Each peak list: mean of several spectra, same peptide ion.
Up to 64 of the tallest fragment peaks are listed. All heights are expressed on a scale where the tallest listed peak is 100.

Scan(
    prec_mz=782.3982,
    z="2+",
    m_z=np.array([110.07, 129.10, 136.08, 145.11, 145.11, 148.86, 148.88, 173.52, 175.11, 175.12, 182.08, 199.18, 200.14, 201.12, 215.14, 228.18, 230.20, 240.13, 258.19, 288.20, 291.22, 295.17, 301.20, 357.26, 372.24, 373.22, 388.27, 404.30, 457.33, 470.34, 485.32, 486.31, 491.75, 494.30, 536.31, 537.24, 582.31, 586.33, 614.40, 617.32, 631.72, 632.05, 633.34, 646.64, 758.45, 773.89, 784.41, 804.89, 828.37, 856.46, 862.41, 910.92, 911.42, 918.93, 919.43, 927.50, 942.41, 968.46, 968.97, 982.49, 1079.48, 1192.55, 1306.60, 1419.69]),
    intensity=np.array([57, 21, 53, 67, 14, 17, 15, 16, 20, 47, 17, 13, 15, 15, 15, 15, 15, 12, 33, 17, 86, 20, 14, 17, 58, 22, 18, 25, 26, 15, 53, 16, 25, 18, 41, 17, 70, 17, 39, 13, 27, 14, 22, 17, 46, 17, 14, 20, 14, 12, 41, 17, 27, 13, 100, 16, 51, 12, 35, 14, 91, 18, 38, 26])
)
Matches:
1. [+144.1021]-INIHNMDLYMR	99%
Chemical formula: C65[13C]3H110N19[15N]O18S2
Monoisotopic mass: 1562.7819 Da
Cleavages seen: 7 of 10
Stretches of unproven order: M6-D7, L8-M10
Marked peaks:
110.07 immonium H
136.08 immonium Y
145.11 whole tag
175.12 y1
230.20 a1
258.19 b1
372.24 b2
457.33 a3
485.32 b3
491.75 b7++
582.31 y4
773.89 prec-NH3++
828.37 y6
942.41 y7
982.49 b7
1079.48 y8
1192.55 y9
1306.60 y10

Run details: Species sampled: Plasmodium falciparum. Ions fragmented via HCD.